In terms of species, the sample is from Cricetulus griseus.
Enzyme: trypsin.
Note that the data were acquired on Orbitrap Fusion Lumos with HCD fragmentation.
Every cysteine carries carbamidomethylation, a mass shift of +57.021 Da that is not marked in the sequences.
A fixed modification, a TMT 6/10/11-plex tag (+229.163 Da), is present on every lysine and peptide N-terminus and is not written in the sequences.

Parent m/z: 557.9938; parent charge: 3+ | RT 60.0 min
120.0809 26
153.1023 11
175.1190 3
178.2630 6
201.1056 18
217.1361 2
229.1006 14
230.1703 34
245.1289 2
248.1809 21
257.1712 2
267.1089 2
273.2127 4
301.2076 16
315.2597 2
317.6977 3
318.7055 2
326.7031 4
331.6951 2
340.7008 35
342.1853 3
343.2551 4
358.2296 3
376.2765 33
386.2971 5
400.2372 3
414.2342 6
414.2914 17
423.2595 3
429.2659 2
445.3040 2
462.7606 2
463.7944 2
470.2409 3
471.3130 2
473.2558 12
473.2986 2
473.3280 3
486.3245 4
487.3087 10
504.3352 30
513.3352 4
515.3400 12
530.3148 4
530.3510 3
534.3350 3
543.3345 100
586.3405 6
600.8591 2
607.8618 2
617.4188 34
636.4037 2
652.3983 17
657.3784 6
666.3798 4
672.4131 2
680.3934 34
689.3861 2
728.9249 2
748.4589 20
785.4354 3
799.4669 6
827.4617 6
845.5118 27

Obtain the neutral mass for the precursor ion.
Multiplying (m/z − 1.00728) by 3 gives a neutral mass of 1670.960 Da.

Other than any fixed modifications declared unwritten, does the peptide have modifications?
No, none.

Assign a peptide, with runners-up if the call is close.
ALEHFPMLQK (secure, 99%)

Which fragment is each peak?
m/z 120.0809: imm. F
m/z 201.1056: int(PM-CO)
m/z 229.1006: int(PM)
m/z 230.1703: intact tag
m/z 245.1289: int(FP)
m/z 267.1089: int(EH)
m/z 273.2127: a1
m/z 301.2076: b1
m/z 331.6951: b4-H2O++
m/z 340.7008: b4++
m/z 342.1853: int(PML)
m/z 376.2765: y1
m/z 386.2971: a2
m/z 414.2342: b5++
m/z 414.2914: b2
m/z 423.2595: y5++
m/z 462.7606: b6++
m/z 470.2409: int(PMLQ)
m/z 486.3245: y2-H2O
m/z 487.3087: y2-NH3
m/z 504.3352: y2
m/z 515.3400: a3
m/z 543.3345: b3
m/z 617.4188: y3
m/z 652.3983: a4
m/z 680.3934: b4
m/z 748.4589: y4
m/z 799.4669: a5
m/z 827.4617: b5
m/z 845.5118: y5

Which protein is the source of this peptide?
Glycerol-3-phosphate dehydrogenase (Gpd2, G3HT22), residues 200 to 209.

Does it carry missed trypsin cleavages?
Missed cleavages: none.

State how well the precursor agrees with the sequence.
That is an error of +0.7 ppm, since the calculated m/z is 557.9934.

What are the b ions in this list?
b1, b2, b3, b4, b5 and b6.